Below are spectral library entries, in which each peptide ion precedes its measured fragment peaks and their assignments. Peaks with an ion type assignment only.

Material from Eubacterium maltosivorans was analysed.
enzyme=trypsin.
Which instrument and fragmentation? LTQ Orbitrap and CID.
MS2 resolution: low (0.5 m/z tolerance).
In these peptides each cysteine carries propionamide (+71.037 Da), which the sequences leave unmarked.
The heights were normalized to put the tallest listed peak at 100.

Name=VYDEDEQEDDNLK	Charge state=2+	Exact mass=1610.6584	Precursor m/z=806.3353
       m/e      Abund      label
================================
    245.22         25     b_2-18
    489.15         33 y_4 or b_4-18
    604.21         60        y_5
    733.38         57        y_6
    757.02         65     y_12^2
    796.99         54  prec-18^2
    843.42         25     y_7-18
    861.44         37        y_7
    990.17         34 y_8 or b_8-18
   1105.42         79        y_9
   1123.34         51        b_9
   1349.29        100       y_11
END
Confidence: 99%